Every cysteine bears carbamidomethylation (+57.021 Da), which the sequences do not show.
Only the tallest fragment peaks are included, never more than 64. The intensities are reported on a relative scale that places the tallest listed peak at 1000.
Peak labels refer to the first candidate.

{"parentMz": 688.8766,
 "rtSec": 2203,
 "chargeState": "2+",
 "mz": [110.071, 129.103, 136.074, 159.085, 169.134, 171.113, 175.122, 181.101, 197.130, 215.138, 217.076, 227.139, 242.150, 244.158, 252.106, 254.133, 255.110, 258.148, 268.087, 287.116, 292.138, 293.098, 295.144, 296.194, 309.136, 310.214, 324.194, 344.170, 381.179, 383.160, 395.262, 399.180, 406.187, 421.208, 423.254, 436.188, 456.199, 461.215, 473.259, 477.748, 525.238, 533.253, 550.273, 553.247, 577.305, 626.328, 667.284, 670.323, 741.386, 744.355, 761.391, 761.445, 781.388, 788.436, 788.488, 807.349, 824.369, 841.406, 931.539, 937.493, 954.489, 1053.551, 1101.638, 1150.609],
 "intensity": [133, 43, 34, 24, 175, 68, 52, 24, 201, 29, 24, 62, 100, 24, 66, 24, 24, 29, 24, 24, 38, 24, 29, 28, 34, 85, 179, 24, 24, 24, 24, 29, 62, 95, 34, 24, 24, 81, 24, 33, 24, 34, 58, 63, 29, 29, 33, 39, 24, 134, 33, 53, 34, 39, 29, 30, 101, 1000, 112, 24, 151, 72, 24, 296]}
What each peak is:
| m/z | ion |
|---|---|
| 175.122 | y1 +R |
| 550.273 | y4 +NFN |
| 744.355 | y6 +GH |
| 841.406 | y7 +P |
| 421.208 | y7++ |
| 954.489 | y8 +L |
| 477.748 | y8++ |
| 1053.551 | y9 +V |
| 1150.609 | y10 +P |
| 227.139 | b2 +[Acetyl]-AL |
| 324.194 | b3 +P |
| 423.254 | b4 +V |
| 533.253 | y4-NH3 |
| 824.369 | y7-NH3 |
| 296.194 | a3 |
| 395.262 | a4 |
| 169.134 | PV-CO internal |
| 197.130 | PV internal |
| 252.106 | HN internal |
| 292.138 | PGH internal |
| 310.214 | LPV internal |
| 399.180 | HNF internal |
| 456.199 | GHNF internal |
| 553.247 | PGHNF internal |
| 110.071 | imm H |
Matches:
  [Acetyl]-ALPVLPGHNFNR	confident, 99%
Modifications: acetylation on the N-terminus
Chemical formula: C63H97N19O16
Precursor mass error: +1.9 ppm
Share of listed intensity explained: 69%
Protein: EF-hand domain-containing family member C2 (EFHC2, G1SZ01)
Protein positions: 2-13
Species: Oryctolagus cuniculus
Order taken from the database: A1-L2, G7-H8, N9-N11

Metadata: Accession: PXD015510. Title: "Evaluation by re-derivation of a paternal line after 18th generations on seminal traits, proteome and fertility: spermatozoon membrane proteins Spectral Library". Material from Oryctolagus cuniculus cuniculus was analysed. Recorded for this sample: strain: paternal line R; material: spermatozoa. Enzyme: trypsin. Run on TripleTOF 5600.